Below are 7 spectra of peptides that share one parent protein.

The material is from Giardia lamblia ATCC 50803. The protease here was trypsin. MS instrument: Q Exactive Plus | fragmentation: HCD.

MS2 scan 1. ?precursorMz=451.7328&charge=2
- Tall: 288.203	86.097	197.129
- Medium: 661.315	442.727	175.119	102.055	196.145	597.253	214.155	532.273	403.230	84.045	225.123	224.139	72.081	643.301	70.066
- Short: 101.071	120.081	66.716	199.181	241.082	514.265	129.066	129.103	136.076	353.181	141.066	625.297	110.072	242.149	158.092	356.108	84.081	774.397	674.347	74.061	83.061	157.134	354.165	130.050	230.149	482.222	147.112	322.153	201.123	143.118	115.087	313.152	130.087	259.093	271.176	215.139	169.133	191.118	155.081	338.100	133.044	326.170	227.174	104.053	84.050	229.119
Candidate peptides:
1. QLEEDLR (confidence 99%)
Annotation: 84.05 = immonium E-H2O; 86.10 = immonium L/I; 101.07 = a1; 102.06 = immonium E; 158.09 = y1-NH3; 175.12 = y1; 201.12 = int(DL-CO); 214.16 = a2; 224.14 = b2-H2O; 225.12 = b2-NH3; 229.12 = int(DL); 241.08 = int(EE-H2O); 242.15 = b2; 259.09 = int(EE); 271.18 = y2-NH3; 288.20 = y2; 322.15 = y5-H2O^2; 353.18 = b3-H2O; 354.17 = b3-NH3; 403.23 = y3; 442.73 = prec-H2O^2; 482.22 = b4-H2O; 514.27 = y4-H2O; 532.27 = y4; 597.25 = b5-H2O; 643.30 = y5-H2O; 661.32 = y5; 774.40 = y6

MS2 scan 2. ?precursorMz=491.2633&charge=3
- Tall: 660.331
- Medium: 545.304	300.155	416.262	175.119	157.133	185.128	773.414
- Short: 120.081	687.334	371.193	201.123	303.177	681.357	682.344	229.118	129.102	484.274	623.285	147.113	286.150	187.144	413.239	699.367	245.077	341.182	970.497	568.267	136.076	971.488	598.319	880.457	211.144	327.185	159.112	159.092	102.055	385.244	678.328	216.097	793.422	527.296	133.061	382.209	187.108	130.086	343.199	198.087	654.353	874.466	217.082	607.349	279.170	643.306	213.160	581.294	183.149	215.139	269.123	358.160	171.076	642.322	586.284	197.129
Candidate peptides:
1. IADLANTIDELQR (confidence 99%)
Annotation: 102.06 = immonium E; 157.13 = a2; 175.12 = y1; 185.13 = b2; 187.14 = int(TI-CO); 197.13 = int(TI-H2O); 198.09 = int(NT-H2O); 201.12 = int(DL-CO); 215.14 = int(TI); 216.10 = int(NT); 217.08 = int(DE-CO); 229.12 = int(DL); 245.08 = int(DE); 286.15 = y2-NH3; 300.16 = b3; 303.18 = y2; 358.16 = int(IDE); 371.19 = int(ELQ); 385.24 = a4; 413.24 = b4; 416.26 = y3; 484.27 = b5; 527.30 = y4-H2O; 545.30 = y4; 581.29 = b6-NH3; 598.32 = b6; 642.32 = y5-H2O; 643.31 = y5-NH3; 660.33 = y5; 681.36 = b7-H2O; 682.34 = b7-NH3; 699.37 = b7; 773.41 = y6; 874.47 = y7; 970.50 = y8-H2O

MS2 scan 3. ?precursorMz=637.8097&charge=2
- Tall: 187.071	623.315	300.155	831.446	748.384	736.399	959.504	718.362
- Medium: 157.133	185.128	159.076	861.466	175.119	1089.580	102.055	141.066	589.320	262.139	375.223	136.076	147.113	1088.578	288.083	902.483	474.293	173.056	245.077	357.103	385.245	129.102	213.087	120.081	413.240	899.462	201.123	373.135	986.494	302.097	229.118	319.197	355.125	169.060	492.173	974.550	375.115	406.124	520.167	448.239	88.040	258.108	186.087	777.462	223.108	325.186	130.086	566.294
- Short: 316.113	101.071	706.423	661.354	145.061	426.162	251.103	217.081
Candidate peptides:
1. ADEGALEDVLDK (confidence 99%)
Annotation: 88.04 = immonium D; 102.06 = immonium E; 129.10 = y1-H2O; 130.09 = y1-NH3; 147.11 = y1; 159.08 = a2; 169.06 = b2-H2O; 187.07 = b2; 258.11 = int(EGA); 262.14 = y2; 302.10 = int(DEG); 316.11 = b3; 355.13 = b4-H2O; 373.14 = b4; 375.22 = y3; 426.16 = b5-H2O; 474.29 = y4; 589.32 = y5; 718.36 = y6; 831.45 = y7; 902.48 = y8; 959.50 = y9
Likely co-fragmented peptide: LADLLSNVEATK/2 at m/z 637.35, with 185.13 = b2; 300.16 = b3; 319.20 = y3; 413.24 = b4; 448.24 = y4; 661.35 = y6; 748.38 = y7; 861.47 = y8; 974.55 = y9; 1089.58 = y10

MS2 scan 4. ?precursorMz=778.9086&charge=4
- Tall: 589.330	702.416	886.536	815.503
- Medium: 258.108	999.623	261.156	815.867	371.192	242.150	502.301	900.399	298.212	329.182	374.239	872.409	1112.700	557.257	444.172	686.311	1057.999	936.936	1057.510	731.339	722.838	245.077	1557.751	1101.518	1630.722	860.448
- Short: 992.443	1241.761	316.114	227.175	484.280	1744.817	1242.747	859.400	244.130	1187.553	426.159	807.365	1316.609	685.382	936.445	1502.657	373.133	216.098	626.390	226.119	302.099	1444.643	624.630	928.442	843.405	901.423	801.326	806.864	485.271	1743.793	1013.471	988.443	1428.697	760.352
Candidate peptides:
1. ADEGALEDVLDKDMQIQELLAIISQLNK (confidence 99%)
Annotation: 216.10 = int(SQ); 227.18 = int(LL); 242.15 = int(QI); 244.13 = y2-NH3; 245.08 = int(DE); 258.11 = int(QE); 261.16 = y2; 298.21 = int(LLA); 302.10 = int(DEG); 316.11 = b3; 329.18 = int(ISQ); 371.19 = int(IQE); 373.13 = b4; 374.24 = y3; 426.16 = b5-H2O; 444.17 = b5; 484.28 = int(IQEL); 485.27 = y4-NH3; 502.30 = y4; 557.26 = b6; 589.33 = y5; 685.38 = y6-NH3; 686.31 = b7; 702.42 = y6; 801.33 = b8; 806.86 = b15-H2O^2; 807.37 = b15-NH3^2; 815.50 = y7; 815.87 = b15^2; 872.41 = b16^2; 886.54 = y8; 900.40 = b9; 936.45 = b17^2; 992.44 = b18-NH3^2; 999.62 = y9; 1013.47 = b10; 1057.51 = b19^2; 1112.70 = y10; 1241.76 = y11; 1502.66 = b14; 1630.72 = b15; 1743.79 = b16

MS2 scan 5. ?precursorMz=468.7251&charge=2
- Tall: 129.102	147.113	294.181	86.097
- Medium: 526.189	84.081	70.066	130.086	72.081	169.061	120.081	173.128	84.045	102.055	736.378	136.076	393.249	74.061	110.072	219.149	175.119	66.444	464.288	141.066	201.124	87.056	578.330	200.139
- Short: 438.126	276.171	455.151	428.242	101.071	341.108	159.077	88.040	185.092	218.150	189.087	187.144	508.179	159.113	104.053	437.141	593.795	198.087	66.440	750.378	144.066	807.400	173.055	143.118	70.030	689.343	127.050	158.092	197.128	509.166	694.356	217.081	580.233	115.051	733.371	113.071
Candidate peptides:
1. EGGDNAVFK (confidence 99%)
Annotation: 72.08 = immonium V; 84.05 = immonium E-H2O; 84.08 = immonium K-NH3; 87.06 = immonium N; 88.04 = immonium D; 102.06 = a1; 120.08 = immonium F; 129.10 = y1-H2O; 130.09 = y1-NH3; 147.11 = y1; 159.08 = a2; 169.06 = b2-H2O; 276.17 = y2-H2O; 294.18 = y2; 341.11 = b4-H2O; 393.25 = y3; 455.15 = b5-H2O; 464.29 = y4; 526.19 = b6-H2O; 578.33 = y5; 750.38 = y7; 807.40 = y8

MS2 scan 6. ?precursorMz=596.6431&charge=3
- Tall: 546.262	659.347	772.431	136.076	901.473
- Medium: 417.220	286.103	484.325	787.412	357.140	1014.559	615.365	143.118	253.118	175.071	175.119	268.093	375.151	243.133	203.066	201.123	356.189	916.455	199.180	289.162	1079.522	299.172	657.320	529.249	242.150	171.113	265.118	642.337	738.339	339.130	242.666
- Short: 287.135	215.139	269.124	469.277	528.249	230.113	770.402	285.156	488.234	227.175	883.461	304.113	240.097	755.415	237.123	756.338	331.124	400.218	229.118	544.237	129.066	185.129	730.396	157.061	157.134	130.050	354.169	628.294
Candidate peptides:
1. DSTALGTQLELLEQNR (confidence 99%)
Annotation: 157.13 = int(AL-CO); 175.07 = a2; 175.12 = y1; 185.13 = int(AL); 199.18 = int(LL-CO); 203.07 = b2; 215.14 = int(LE-CO); 227.18 = int(LL); 230.11 = int(TQ); 242.15 = int(QL); 243.13 = int(LE); 269.12 = int(GTQ-H2O); 286.10 = b3-H2O; 287.14 = int(GTQ); 289.16 = y2; 304.11 = b3; 357.14 = b4-H2O; 375.15 = b4; 400.22 = int(LGTQ); 417.22 = y3; 488.23 = b5; 528.25 = y4-H2O; 546.26 = y4; 628.29 = b7-H2O; 642.34 = y11-NH3^2; 659.35 = y5; 772.43 = y6; 883.46 = y7-H2O; 901.47 = y7; 1014.56 = y8
Likely co-fragmented peptide: AVNALLQYEGDMPIVR/3 at m/z 596.98, with 171.11 = b2; 285.16 = b3; 469.28 = b5; 484.33 = y4; 615.37 = y5; 730.40 = y6; 787.41 = y7; 916.46 = y8; 1079.52 = y9

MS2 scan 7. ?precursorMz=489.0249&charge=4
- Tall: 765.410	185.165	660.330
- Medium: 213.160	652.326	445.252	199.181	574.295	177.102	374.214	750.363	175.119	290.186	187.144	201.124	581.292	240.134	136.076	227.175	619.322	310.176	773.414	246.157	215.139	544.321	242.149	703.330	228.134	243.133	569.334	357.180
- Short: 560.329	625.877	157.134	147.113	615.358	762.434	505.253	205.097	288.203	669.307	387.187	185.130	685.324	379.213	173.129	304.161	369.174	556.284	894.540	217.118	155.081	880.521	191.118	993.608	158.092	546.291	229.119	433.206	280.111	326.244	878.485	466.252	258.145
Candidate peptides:
1. EKEVATIRPLLEEAQAR (confidence 99%)
Annotation: 158.09 = y1-NH3; 175.12 = y1; 240.13 = b2-H2O; 246.16 = y2; 258.15 = b2; 369.17 = b3-H2O; 374.21 = y3; 387.19 = b3; 445.25 = y4; 556.28 = y5-H2O; 560.33 = b10-H2O^2; 569.33 = b10^2; 574.30 = y5; 625.88 = b11^2; 685.32 = y6-H2O; 703.33 = y6

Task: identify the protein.
Uncharacterized protein (GL50803_0017249, A8BAF5, Giardia intestinalis).